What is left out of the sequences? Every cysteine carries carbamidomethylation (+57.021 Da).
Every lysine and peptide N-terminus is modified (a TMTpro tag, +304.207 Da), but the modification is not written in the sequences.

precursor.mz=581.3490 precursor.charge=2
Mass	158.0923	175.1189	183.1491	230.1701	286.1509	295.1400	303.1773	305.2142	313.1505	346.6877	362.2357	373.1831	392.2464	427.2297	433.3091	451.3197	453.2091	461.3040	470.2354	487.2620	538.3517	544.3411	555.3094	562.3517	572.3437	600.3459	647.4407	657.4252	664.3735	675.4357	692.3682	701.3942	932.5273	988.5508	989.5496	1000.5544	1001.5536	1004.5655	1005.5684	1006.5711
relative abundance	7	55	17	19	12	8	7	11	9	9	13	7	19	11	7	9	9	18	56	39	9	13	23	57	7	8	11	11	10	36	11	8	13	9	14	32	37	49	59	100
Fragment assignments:
  562.3517 b(3)
  470.2354 y(4)-NH3
  175.1189 y(1)
  487.2620 y(4)
  675.4357 b(4)
  461.3040 b(2)
  544.3411 b(3)-H2O
  362.2357 b(1)
  286.1509 y(2)-NH3
  305.2142 tag ion
  647.4407 a(4)
  657.4252 b(4)-H2O
  313.1505 PSQ internal
  600.3459 y(5)
  701.3942 y(6)
  295.1400 PSQ-H2O internal
  158.0923 y(1)-NH3
  303.1773 y(2)
  433.3091 a(2)
  373.1831 y(3)-NH3
  572.3437 p-H2O(2+)
Proposed peptide: GVTIPSQR [confident]
Modifications: only the fixed ones | Formula: C44[13C]7H89N13[15N]2O15 | Monoisotopic mass: 1160.6838 Da | Precursor mass error: -0.3 ppm | Backbone bonds with an ion: 6 of 7 | Protein: Phosphatidylinositol 3,4,5-trisphosphate 3-phosphatase and dual-specificity protein phosphatase PTEN (Pten, O54857) | Taxon: Rattus norvegicus | Residues whose order the peaks leave open: P5-S6

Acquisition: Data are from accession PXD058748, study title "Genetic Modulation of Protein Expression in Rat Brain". Source species: Rattus norvegicus. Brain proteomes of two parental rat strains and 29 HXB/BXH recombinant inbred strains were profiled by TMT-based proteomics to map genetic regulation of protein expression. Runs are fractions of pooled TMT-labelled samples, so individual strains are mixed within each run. Experimental condition: material: whole brain. The sample was digested using trypsin. Spectra were acquired by HCD fragmentation; the instrument was Orbitrap Fusion.